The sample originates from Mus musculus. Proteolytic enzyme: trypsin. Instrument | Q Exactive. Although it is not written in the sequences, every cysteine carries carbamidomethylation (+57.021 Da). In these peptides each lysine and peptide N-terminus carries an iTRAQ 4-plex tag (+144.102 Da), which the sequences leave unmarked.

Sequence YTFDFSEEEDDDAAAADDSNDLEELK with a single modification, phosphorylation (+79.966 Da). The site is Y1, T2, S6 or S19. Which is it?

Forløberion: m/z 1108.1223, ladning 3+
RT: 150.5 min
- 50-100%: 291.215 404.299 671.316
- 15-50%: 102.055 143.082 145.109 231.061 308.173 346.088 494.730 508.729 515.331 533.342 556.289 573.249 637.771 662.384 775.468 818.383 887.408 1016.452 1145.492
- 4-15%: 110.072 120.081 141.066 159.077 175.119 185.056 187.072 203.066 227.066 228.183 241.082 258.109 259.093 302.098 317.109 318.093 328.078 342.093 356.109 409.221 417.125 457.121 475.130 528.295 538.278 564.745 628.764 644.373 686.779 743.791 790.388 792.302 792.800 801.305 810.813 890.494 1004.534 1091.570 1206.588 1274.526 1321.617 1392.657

On the basis of b3 at 556.289, b4 at 671.316 and b5 at 818.383, the site that fits is S6, not T2. A fit to b3 at 556.289, b4 at 671.316 and b5 at 818.383 is obtained with S6 and not with Y1. Placement on S6 fits y8 at 1091.570, y10 at 1321.617 and y11 at 1392.657; placement on S19 does not. The peptide is YTFDFS[Phospho]EEEDDDAAAADDSNDLEELK; the site is S6.

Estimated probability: 99%
Peak assignments: y1 at 291.22, y2 at 404.30, y3 at 533.34, y4 at 662.38, y5 at 775.47, y6 at 890.49, y7 at 1004.53, y8 at 1091.57, y9 at 1206.59, y10 at 1321.62, y11 at 1392.66, b1 at 308.17, b2 at 409.22, b3 at 556.29, b4 at 671.32, b5 at 818.38, y3-H2O at 515.33, y4-H2O at 644.37, b3-H2O at 538.28, b6-H3PO4 at 887.41, b7-H3PO4 at 1016.45, b8-H3PO4 at 1145.49, b9-H3PO4 at 1274.53, a3 at 528.30, a5 at 790.39, int(AA) at 143.08, int(DA-CO) at 159.08, int(DS-H2O) at 185.06, int(DA) at 187.07, int(DS) at 203.07, int(DD) at 231.06, int(EE-H2O) at 241.08, int(DAA) at 258.11, int(EE) at 259.09, int(DDA) at 302.10, int(DSN) at 317.11, int(DDS) at 318.09, int(DDD) at 346.09, int(DDDA) at 417.13, int(EDDD) at 475.13, imm E at 102.06, imm F at 120.08, intact tag at 145.11